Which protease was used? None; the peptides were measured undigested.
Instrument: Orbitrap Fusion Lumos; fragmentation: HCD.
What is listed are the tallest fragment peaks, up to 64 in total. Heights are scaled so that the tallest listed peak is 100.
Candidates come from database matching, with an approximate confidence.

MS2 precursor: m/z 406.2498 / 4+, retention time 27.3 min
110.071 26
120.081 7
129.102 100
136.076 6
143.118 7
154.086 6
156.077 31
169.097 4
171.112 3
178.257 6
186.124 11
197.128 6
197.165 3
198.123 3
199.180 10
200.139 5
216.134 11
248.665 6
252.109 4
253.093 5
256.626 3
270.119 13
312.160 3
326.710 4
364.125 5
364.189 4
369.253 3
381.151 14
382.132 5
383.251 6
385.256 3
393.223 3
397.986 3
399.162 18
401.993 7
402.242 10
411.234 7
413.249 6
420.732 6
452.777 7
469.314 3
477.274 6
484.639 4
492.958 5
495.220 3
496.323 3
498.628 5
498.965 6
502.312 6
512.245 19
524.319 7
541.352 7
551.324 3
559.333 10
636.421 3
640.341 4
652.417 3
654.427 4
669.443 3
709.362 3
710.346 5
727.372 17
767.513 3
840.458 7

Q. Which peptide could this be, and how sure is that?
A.
* KGKNIKIISKIENH (99%)

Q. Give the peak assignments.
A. 156.08 = y1, 270.12 = y2, 399.16 = y3, 512.25 = y4, 256.63 = y4^2, 640.34 = y5, 727.37 = y6, 364.19 = y6^2, 840.46 = y7, 420.73 = y7^2, 477.27 = y8^2, 498.63 = y13^3, 186.12 = b2, 669.44 = b6, 252.11 = y2-H2O, 253.09 = y2-NH3, 381.15 = y3-H2O, 382.13 = y3-NH3, 495.22 = y4-NH3, 312.16 = y5-NH3^2, 709.36 = y6-H2O, 710.35 = y6-NH3, 169.10 = b2-NH3, 411.23 = b4-NH3, 524.32 = b5-NH3, 652.42 = b6-NH3, 326.71 = b6-NH3^2, 383.25 = b7-NH3^2, 401.99 = prec-NH3^4, 198.12 = SK-H2O internal, 216.13 = SK internal, 413.25 = GKNI internal, 469.31 = NIKI internal, 110.07 = immonium H, 402.24 = prec-NH3^4+i, 498.97 = y13^3+i